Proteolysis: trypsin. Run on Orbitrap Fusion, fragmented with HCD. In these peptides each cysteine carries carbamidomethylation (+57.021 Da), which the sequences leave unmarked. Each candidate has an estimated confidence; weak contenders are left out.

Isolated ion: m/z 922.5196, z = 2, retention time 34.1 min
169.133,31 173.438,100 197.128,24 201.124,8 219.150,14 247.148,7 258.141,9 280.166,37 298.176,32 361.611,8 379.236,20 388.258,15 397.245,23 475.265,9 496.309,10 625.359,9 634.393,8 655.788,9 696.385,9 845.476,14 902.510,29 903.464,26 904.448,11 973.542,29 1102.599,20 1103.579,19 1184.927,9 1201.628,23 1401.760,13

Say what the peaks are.
388.258 y3, 634.393 y5, 845.476 y7, 902.510 y8, 973.542 y9, 1102.599 y10, 1401.760 y13, 247.148 b2, 258.141 y2-NH3, 625.359 b6-H2O, 219.150 a2, 280.166 int(PVT-H2O), 298.176 int(PVT), 397.245 int(VPVT)

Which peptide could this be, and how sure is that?
FVPVTVVEAGPNFVLQK, probability 99%

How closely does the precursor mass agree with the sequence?
Expected m/z 922.5195; deviation +0.1 ppm.